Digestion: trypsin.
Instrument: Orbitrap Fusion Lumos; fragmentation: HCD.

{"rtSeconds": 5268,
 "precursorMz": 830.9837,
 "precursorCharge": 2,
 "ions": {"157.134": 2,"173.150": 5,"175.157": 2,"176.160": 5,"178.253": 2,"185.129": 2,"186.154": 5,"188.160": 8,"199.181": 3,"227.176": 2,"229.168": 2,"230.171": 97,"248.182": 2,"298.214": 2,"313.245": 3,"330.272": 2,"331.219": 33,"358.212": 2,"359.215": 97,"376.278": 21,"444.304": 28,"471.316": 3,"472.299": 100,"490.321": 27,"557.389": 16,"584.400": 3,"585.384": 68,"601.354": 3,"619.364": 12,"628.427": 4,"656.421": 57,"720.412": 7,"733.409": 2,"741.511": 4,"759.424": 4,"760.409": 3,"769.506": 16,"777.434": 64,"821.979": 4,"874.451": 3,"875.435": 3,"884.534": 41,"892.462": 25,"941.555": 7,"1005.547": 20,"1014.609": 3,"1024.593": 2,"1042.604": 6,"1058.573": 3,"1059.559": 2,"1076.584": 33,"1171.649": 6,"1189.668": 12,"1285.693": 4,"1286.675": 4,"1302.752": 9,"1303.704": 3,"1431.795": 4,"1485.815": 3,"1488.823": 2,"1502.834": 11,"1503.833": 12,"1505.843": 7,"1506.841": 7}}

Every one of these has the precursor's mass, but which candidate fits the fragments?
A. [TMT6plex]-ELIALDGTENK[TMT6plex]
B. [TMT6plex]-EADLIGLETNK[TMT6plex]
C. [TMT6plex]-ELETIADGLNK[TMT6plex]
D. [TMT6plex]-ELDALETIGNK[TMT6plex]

Candidate A. How many b and y ions match? 20 for A, 8 for B, 9 for C and 8 for D.

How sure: very strong
Interpreted peaks: 157.134: IA-CO internal, 185.129: IA internal, 199.181: LI-CO internal, 227.176: LI internal, 230.171: intact tag, 298.214: LIA internal, 331.219: a1, 359.215: b1, 376.278: y1, 444.304: a2, 472.299: b2, 490.321: y2, 557.389: a3, 585.384: b3, 601.354: y3-H2O, 619.364: y3, 628.427: a4, 656.421: b4, 720.412: y4, 741.511: a5, 759.424: y5-H2O, 760.409: y5-NH3, 769.506: b5, 777.434: y5, 821.979: precursor-H2O 2+, 874.451: y6-H2O, 875.435: y6-NH3, 884.534: b6, 892.462: y6, 941.555: b7, 1005.547: y7, 1014.609: a8, 1024.593: b8-H2O, 1042.604: b8, 1058.573: y8-H2O, 1059.559: y8-NH3, 1076.584: y8, 1171.649: b9, 1189.668: y9, 1285.693: b10, 1302.752: y10